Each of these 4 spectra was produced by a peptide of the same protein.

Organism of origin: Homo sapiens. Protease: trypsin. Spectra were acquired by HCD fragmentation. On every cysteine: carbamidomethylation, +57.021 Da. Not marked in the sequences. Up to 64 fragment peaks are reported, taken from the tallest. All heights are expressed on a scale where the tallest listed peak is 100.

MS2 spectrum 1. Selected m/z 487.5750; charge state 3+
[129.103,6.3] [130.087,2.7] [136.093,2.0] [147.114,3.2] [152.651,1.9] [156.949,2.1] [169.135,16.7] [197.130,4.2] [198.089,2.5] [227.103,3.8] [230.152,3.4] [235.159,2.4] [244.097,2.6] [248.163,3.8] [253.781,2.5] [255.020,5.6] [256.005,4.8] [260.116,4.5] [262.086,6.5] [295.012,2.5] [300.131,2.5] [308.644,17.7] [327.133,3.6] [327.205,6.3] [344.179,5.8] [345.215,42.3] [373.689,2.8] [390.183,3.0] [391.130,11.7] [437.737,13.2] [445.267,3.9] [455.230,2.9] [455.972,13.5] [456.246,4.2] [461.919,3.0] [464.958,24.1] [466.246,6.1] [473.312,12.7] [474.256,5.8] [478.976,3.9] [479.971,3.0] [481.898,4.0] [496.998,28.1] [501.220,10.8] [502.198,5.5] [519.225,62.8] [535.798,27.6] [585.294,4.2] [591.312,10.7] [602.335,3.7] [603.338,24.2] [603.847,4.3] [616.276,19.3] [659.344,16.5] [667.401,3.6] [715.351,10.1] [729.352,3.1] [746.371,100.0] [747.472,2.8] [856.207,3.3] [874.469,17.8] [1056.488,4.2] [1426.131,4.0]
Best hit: KM(ox)NEPVSGQEPTK
Match confidence: 99%
Ions assigned:
[129.103,6.3][y1-H2O] [130.087,2.7][y1-NH3] [136.093,2.0][none] [147.114,3.2][y1] [152.651,1.9][none] [156.949,2.1][none] [169.135,16.7][int(PV-CO)] [197.130,4.2][int(PV)] [198.089,2.5][none] [227.103,3.8][int(EP)] [230.152,3.4][y2-H2O] [235.159,2.4][none] [244.097,2.6][none] [248.163,3.8][y2] [253.781,2.5][none] [255.020,5.6][none] [256.005,4.8][none] [260.116,4.5][b4²⁺] [262.086,6.5][int(M(ox)N)] [295.012,2.5][none] [300.131,2.5][b5-NH3²⁺] [308.644,17.7][b5²⁺] [327.133,3.6][none] [327.205,6.3][y3-H2O] [344.179,5.8][none] [345.215,42.3][y3] [373.689,2.8][y7²⁺] [390.183,3.0][b3] [391.130,11.7][int(M(ox)NE)] [437.737,13.2][none] [445.267,3.9][none] [455.230,2.9][b4-CH4SO] [455.972,13.5][none] [456.246,4.2][y4-H2O] [461.919,3.0][none] [464.958,24.1][none] [466.246,6.1][precursor-CH4SO³⁺] [473.312,12.7][none] [474.256,5.8][y4] [478.976,3.9][none] [479.971,3.0][none] [481.898,4.0][precursor-NH3³⁺] [496.998,28.1][none] [501.220,10.8][b4-H2O] [502.198,5.5][b4-NH3] [519.225,62.8][b4] [535.798,27.6][none] [585.294,4.2][y5-NH3] [591.312,10.7][none] [602.335,3.7][none] [603.338,24.2][none] [603.847,4.3][none] [616.276,19.3][b5] [659.344,16.5][y6] [667.401,3.6][none] [715.351,10.1][b6] [729.352,3.1][y7-NH3] [746.371,100.0][y7] [747.472,2.8][none] [856.207,3.3][none] [874.469,17.8][none] [1056.488,4.2][none] [1426.131,4.0][none]

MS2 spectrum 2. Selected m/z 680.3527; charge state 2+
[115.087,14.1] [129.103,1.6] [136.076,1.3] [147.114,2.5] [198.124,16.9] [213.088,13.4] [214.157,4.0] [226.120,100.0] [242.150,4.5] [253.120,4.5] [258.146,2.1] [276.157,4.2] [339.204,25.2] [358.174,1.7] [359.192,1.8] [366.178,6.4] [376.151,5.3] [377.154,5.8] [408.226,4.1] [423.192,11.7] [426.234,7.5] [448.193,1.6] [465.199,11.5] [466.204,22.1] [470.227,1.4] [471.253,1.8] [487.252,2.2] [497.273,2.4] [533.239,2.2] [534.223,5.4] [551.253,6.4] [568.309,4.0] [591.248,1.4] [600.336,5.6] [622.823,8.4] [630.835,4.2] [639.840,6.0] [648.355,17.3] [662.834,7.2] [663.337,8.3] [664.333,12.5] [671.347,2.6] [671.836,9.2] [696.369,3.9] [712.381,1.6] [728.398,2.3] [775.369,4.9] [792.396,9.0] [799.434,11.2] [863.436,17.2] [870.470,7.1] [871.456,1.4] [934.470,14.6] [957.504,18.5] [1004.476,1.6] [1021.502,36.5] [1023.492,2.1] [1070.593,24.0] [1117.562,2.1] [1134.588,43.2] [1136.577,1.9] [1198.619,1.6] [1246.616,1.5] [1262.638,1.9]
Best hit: PQLSAAQLQM(ox)EK
Match confidence: 99%
Ions assigned:
[115.087,14.1][none] [129.103,1.6][y1-H2O] [136.076,1.3][none] [147.114,2.5][y1] [198.124,16.9][a2] [213.088,13.4][none] [214.157,4.0][int(QL-CO)] [226.120,100.0][b2] [242.150,4.5][int(QL)] [253.120,4.5][none] [258.146,2.1][y2-H2O] [276.157,4.2][y2] [339.204,25.2][b3] [358.174,1.7][int(SAAQ)] [359.192,1.8][y3-CH4SO] [366.178,6.4][none] [376.151,5.3][none] [377.154,5.8][none] [408.226,4.1][b4-H2O] [423.192,11.7][y3] [426.234,7.5][b4] [448.193,1.6][none] [465.199,11.5][none] [466.204,22.1][none] [470.227,1.4][none] [471.253,1.8][none] [487.252,2.2][y4-CH4SO] [497.273,2.4][b5] [533.239,2.2][y4-H2O] [534.223,5.4][y4-NH3] [551.253,6.4][y4] [568.309,4.0][b6] [591.248,1.4][none] [600.336,5.6][y5-CH4SO] [622.823,8.4][y11-H2O²⁺] [630.835,4.2][none] [639.840,6.0][none] [648.355,17.3][precursor-CH4SO²⁺] [662.834,7.2][none] [663.337,8.3][none] [664.333,12.5][y5] [671.347,2.6][precursor-H2O²⁺] [671.836,9.2][precursor-NH3²⁺] [696.369,3.9][b7] [712.381,1.6][none] [728.398,2.3][y6-CH4SO] [775.369,4.9][y6-NH3] [792.396,9.0][y6] [799.434,11.2][y7-CH4SO] [863.436,17.2][y7] [870.470,7.1][y8-CH4SO] [871.456,1.4][none] [934.470,14.6][y8] [957.504,18.5][y9-CH4SO] [1004.476,1.6][y9-NH3] [1021.502,36.5][y9] [1023.492,2.1][none] [1070.593,24.0][y10-CH4SO] [1117.562,2.1][y10-NH3] [1134.588,43.2][y10] [1136.577,1.9][none] [1198.619,1.6][none] [1246.616,1.5][none] [1262.638,1.9][y11]

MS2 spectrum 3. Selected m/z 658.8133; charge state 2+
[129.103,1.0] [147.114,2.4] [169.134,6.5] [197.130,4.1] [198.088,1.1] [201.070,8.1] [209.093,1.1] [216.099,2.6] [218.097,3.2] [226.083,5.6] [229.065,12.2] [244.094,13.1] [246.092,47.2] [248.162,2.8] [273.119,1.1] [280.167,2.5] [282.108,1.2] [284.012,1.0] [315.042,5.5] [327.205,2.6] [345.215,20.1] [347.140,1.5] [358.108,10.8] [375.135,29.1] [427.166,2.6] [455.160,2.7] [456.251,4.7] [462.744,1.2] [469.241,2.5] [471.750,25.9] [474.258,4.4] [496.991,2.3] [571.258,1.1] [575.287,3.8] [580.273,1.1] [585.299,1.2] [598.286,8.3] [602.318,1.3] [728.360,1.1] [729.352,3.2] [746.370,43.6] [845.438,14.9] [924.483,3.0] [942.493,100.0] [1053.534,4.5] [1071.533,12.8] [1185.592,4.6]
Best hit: MNEPVSGQEPTK
Match confidence: 99%
Ions assigned:
[129.103,1.0][y1-H2O] [147.114,2.4][y1] [169.134,6.5][int(PV-CO)] [197.130,4.1][int(PV)] [198.088,1.1][none] [201.070,8.1][none] [209.093,1.1][none] [216.099,2.6][int(NE-CO)] [218.097,3.2][a2] [226.083,5.6][int(NE-H2O)] [229.065,12.2][b2-NH3] [244.094,13.1][int(NE)] [246.092,47.2][b2] [248.162,2.8][y2] [273.119,1.1][int(SGQ)] [280.167,2.5][none] [282.108,1.2][none] [284.012,1.0][none] [315.042,5.5][none] [327.205,2.6][y3-H2O] [345.215,20.1][y3] [347.140,1.5][a3] [358.108,10.8][b3-NH3] [375.135,29.1][b3] [427.166,2.6][none] [455.160,2.7][b4-NH3] [456.251,4.7][y4-H2O] [462.744,1.2][y9-H2O²⁺] [469.241,2.5][int(PVSGQ)] [471.750,25.9][y9²⁺] [474.258,4.4][y4] [496.991,2.3][none] [571.258,1.1][b5] [575.287,3.8][none] [580.273,1.1][none] [585.299,1.2][none] [598.286,8.3][int(PVSGQE)] [602.318,1.3][y5] [728.360,1.1][y7-H2O] [729.352,3.2][y7-NH3] [746.370,43.6][y7] [845.438,14.9][y8] [924.483,3.0][y9-H2O] [942.493,100.0][y9] [1053.534,4.5][y10-H2O] [1071.533,12.8][y10] [1185.592,4.6][none]

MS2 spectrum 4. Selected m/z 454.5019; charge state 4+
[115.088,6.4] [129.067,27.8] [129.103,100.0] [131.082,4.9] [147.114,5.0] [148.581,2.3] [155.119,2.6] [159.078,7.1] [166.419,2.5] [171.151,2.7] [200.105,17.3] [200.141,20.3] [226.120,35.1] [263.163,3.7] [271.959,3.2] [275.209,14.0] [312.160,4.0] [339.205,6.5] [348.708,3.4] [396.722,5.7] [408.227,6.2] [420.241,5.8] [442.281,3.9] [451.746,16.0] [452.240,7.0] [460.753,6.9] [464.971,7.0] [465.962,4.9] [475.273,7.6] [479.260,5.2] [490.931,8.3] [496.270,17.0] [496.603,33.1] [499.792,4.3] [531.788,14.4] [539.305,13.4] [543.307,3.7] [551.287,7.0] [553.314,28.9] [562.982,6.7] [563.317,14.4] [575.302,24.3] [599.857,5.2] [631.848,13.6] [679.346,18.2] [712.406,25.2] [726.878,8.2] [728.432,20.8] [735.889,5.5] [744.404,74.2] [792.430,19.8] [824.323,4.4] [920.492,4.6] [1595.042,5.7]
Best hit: GAAKPQLSAAQLQM(ox)EKK
Match confidence: 99%
Ions assigned:
[115.088,6.4][none] [129.067,27.8][b2] [129.103,100.0][y1-H2O] [131.082,4.9][int(SA-CO)] [147.114,5.0][y1] [148.581,2.3][none] [155.119,2.6][none] [159.078,7.1][int(SA)] [166.419,2.5][none] [171.151,2.7][none] [200.105,17.3][b3] [200.141,20.3][int(AK)] [226.120,35.1][int(PQ)] [263.163,3.7][none] [271.959,3.2][none] [275.209,14.0][y2] [312.160,4.0][none] [339.205,6.5][int(PQL)] [348.708,3.4][none] [396.722,5.7][y6²⁺] [408.227,6.2][b5-NH3] [420.241,5.8][none] [442.281,3.9][none] [451.746,16.0][y7-H2O²⁺] [452.240,7.0][y7-NH3²⁺] [460.753,6.9][y7²⁺] [464.971,7.0][none] [465.962,4.9][none] [475.273,7.6][none] [479.260,5.2][none] [490.931,8.3][none] [496.270,17.0][y8²⁺] [496.603,33.1][y13³⁺] [499.792,4.3][y9-CH4SO²⁺] [531.788,14.4][y9²⁺] [539.305,13.4][y14³⁺] [543.307,3.7][y10-CH4SO²⁺] [551.287,7.0][y4] [553.314,28.9][b6] [562.982,6.7][y15³⁺] [563.317,14.4][none] [575.302,24.3][y10²⁺] [599.857,5.2][none] [631.848,13.6][y11²⁺] [679.346,18.2][y5] [712.406,25.2][y13-CH4SO²⁺] [726.878,8.2][none] [728.432,20.8][y6-CH4SO] [735.889,5.5][y13-NH3²⁺] [744.404,74.2][y13²⁺] [792.430,19.8][y6] [824.323,4.4][none] [920.492,4.6][y7] [1595.042,5.7][none]

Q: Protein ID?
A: Homeobox protein Hox-D10 (HOXD10, P28358).

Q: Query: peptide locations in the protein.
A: GAAKPQLSAAQLQMEKK (184-200), PQLSAAQLQMEK (188-199), KMNEPVSGQEPTK (200-212), MNEPVSGQEPTK (201-212).

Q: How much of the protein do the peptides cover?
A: Residues covered: 29; residues in the protein: 340; coverage: 9%.